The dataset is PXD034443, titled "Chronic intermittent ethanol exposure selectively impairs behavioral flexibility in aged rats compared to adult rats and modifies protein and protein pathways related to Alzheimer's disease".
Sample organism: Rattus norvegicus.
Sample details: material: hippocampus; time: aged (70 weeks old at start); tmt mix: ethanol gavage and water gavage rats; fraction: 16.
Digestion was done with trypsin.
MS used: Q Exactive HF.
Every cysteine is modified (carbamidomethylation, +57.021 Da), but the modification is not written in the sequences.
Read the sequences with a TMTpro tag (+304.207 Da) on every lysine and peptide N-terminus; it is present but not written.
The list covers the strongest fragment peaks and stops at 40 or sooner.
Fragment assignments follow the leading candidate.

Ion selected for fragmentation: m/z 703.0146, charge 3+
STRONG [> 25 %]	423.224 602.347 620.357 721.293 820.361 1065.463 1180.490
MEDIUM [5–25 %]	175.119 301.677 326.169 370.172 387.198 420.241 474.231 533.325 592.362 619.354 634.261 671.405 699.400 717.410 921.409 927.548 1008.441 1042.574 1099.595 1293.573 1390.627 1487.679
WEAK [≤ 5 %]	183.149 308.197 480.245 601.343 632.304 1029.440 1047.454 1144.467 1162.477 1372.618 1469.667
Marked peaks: 175.12 y(1) +R, 387.20 y(3) +PD, 474.23 y(4) +S, 634.26 y(5) +C, 721.29 y(6) +S, 820.36 y(7) +V, 921.41 y(8) +T, 1008.44 y(9) +S, 1065.46 y(10) +G, 1180.49 y(11) +N[+0.9840], 1293.57 y(12) +L, 1390.63 y(13) +P, 1487.68 y(14) +P, 420.24 b(1) +D, 533.33 b(2) +L, 620.36 b(3) +S, 717.41 b(4) +P, 927.55 b(6) +PL, 1042.57 b(7) +N[+0.9840], 1099.60 b(8) +G, 370.17 y(3)-17, 1047.45 y(10)-18, 1162.48 y(11)-18, 1372.62 y(13)-18, 1469.67 y(14)-18, 602.35 b(3)-18, 699.40 b(4)-18, 592.36 a(3), 308.20 internal PPL, 326.17 internal PLN[+0.9840], 423.22 internal PPLN[+0.9840], 480.25 internal PPLN[+0.9840]G
Shortlist:
1. DLSPPLN[+0.9840]GSTVSCSPDR (confidence 0.99)
Mods: deamidation on N7 | Monoisotopic mass: 2106.0224 Da | Cleavages seen: 15 of 16 | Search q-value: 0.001